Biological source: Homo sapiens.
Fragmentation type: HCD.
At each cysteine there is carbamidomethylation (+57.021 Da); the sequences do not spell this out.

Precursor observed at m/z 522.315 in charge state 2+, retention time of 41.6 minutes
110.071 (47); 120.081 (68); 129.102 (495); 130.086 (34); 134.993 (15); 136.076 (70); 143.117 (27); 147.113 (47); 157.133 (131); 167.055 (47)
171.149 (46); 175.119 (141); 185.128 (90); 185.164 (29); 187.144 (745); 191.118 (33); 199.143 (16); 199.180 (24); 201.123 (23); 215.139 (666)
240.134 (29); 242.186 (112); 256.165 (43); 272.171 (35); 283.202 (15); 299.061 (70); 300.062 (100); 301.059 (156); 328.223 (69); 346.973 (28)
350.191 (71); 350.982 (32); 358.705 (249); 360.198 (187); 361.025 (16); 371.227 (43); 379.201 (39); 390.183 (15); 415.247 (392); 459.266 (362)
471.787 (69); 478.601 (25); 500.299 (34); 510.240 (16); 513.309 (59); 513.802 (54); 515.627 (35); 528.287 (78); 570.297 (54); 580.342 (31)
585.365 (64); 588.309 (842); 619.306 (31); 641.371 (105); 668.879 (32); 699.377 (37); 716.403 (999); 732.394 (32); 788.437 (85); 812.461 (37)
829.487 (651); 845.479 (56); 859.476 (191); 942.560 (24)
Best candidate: TLIKEVGQR (confidence 0.99)
Elemental formula: C45H82N14O14
Intensity explained: 69%
Backbone bonds with an ion: 8 of 8
From protein: Lysozyme g-like protein 2 (LYG2, Q86SG7)
Position in protein: 82-90
Residues the ladder does not order: none
Explained peaks: 175.119 y1, 187.144 a2, 215.139 b2, 242.186 int IK, 328.223 b3, 350.191 y6-17^2, 358.705 y6^2, 360.198 y3, 371.227 b7^2, 415.247 y7^2, 459.266 y4, 471.787 y8^2, 513.309 precursor-18^2, 513.802 precursor-17^2, 570.297 y5-18, 585.365 b5, 588.309 y5, 699.377 y6-17, 716.403 y6, 812.461 y7-17, 829.487 y7